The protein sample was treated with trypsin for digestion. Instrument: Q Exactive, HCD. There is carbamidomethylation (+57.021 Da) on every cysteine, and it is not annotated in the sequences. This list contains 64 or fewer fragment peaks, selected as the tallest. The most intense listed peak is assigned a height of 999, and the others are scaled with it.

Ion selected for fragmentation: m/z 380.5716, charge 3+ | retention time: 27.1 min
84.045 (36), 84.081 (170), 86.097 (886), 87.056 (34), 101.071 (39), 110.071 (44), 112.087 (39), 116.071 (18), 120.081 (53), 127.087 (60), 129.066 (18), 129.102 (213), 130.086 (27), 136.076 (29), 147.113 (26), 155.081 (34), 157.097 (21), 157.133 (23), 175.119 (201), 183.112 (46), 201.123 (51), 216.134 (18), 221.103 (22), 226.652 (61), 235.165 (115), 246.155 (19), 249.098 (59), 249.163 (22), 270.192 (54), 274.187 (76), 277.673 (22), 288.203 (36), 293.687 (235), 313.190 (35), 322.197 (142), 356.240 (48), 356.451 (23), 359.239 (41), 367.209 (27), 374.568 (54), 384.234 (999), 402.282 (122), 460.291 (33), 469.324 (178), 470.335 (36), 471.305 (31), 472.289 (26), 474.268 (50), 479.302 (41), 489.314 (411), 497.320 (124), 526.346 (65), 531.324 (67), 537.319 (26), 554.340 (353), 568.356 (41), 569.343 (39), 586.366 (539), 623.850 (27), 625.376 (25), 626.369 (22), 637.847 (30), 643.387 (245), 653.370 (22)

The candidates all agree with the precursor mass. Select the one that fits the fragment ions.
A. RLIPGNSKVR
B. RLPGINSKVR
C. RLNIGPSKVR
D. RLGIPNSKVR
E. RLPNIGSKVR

Choose C, RLNIGPSKVR.

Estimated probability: 99%
Peak annotations:
y1: 175.119
y2: 274.187
y3: 402.282
y4: 489.314
y5: 586.366
y5++: 293.687
y6: 643.387
y6++: 322.197
b2: 270.192
b3: 384.234
b4: 497.320
b4++: 249.163
b5: 554.340
b5++: 277.673
y4-H2O: 471.305
y4-NH3: 472.289
y5-H2O: 568.356
y5-NH3: 569.343
y6-H2O: 625.376
y6-H2O++: 313.190
b2-NH3++: 127.087
b3-NH3: 367.209
b5-NH3: 537.319
a3: 356.240
a4: 469.324
a5: 526.346
p-H2O+++: 374.568
int GP: 155.081
int SK: 216.134
K-NH3 immonium: 84.081
L/I immonium: 86.097
N immonium: 87.056
R-NH3 immonium: 112.087